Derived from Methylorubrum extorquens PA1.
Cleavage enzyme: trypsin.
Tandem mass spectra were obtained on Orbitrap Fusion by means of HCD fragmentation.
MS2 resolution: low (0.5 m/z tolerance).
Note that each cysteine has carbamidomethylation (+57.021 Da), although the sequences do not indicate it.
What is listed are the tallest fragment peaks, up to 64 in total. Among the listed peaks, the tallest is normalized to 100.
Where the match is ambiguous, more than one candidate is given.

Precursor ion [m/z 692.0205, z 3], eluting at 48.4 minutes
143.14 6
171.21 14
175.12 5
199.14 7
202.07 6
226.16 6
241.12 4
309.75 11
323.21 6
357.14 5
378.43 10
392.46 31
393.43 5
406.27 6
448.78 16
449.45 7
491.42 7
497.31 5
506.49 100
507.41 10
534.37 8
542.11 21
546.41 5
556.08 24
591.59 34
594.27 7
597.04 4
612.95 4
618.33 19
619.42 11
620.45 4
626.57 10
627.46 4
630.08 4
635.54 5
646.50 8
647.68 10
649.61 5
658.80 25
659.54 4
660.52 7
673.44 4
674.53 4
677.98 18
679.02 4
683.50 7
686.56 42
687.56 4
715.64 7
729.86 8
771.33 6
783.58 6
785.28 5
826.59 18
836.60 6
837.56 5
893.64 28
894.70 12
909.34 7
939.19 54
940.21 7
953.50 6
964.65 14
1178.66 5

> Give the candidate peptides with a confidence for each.
TRPYQHLDVAGGTGDIAFR (high)

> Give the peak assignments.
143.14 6 unassigned
171.21 14 unassigned
175.12 5 unassigned
199.14 7 unassigned
202.07 6 unassigned
226.16 6 unassigned
241.12 4 unassigned
309.75 11 unassigned
323.21 6 unassigned
357.14 5 unassigned
378.43 10 unassigned
392.46 31 b(6)^2
393.43 5 unassigned
406.27 6 unassigned
448.78 16 b(7)^2
449.45 7 unassigned
491.42 7 unassigned
497.31 5 unassigned
506.49 100 y(4)
507.41 10 y(4) iso1
534.37 8 unassigned
542.11 21 unassigned
546.41 5 unassigned
556.08 24 b(9)^2
591.59 34 b(10)^2
594.27 7 unassigned
597.04 4 unassigned
612.95 4 unassigned
618.33 19 unassigned
619.42 11 unassigned
620.45 4 unassigned
626.57 10 unassigned
627.46 4 unassigned
630.08 4 unassigned
635.54 5 unassigned
646.50 8 unassigned
647.68 10 unassigned
649.61 5 unassigned
658.80 25 y(18)^3
659.54 4 unassigned
660.52 7 y(6)-H2O
673.44 4 unassigned
674.53 4 unassigned
677.98 18 unassigned
679.02 4 unassigned
683.50 7 unassigned
686.56 42 unassigned
687.56 4 unassigned
715.64 7 unassigned
729.86 8 unassigned
771.33 6 unassigned
783.58 6 b(6)
785.28 5 unassigned
826.59 18 unassigned
836.60 6 y(8)
837.56 5 unassigned
893.64 28 y(9)
894.70 12 y(9) iso1
909.34 7 unassigned
939.19 54 unassigned
940.21 7 unassigned
953.50 6 unassigned
964.65 14 y(10)
1178.66 5 y(12)